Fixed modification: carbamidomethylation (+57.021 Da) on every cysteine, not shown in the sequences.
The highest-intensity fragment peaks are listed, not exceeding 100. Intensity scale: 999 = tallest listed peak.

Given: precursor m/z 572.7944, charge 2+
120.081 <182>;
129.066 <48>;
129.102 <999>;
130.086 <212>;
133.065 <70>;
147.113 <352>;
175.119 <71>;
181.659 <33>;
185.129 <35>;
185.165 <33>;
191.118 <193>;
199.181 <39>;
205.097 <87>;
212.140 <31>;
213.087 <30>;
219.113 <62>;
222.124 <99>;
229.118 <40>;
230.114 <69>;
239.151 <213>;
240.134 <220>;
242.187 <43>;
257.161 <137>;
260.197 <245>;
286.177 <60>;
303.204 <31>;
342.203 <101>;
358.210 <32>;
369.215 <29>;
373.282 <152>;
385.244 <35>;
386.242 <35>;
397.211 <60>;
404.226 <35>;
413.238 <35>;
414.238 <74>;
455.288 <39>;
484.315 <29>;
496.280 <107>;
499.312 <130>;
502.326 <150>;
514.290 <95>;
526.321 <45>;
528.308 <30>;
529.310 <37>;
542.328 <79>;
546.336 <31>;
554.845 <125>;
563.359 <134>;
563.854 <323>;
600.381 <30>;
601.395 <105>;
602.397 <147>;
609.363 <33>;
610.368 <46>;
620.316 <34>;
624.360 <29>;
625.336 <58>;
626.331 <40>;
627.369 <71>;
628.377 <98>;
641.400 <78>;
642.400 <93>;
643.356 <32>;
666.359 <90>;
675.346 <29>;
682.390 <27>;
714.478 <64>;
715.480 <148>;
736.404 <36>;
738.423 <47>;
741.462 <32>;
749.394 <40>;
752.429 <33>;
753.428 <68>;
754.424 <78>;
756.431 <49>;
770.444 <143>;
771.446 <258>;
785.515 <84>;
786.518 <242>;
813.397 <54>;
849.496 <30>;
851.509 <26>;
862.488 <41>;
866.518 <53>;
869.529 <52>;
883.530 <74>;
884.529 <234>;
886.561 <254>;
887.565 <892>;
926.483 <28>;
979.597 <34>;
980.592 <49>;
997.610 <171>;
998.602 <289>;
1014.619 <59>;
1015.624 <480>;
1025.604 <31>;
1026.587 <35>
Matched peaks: 175.119: y1, 404.226: y3, 666.359: y5, 813.397: y6, 926.483: y7, 219.113: b2, 749.394: y6-CH4SO, 191.118: a2, 120.081: imm(F)
Proposed peptide: AFLM[Oxidation]YVTQR, probability 90%
Mods: oxidation on M4
Theoretical neutral mass: 1143.5747 Da
Error: -0.4 ppm
Share of listed intensity explained: 7%
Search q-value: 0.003
Order taken from the database: A1-F2, Y5-V6, T7-Q8

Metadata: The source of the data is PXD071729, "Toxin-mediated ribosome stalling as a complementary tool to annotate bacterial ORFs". The analysed material came from Mycobacterium tuberculosis H37Rv. Proteins were digested with trypsin. The mass spectrometer was Orbitrap Eclipse.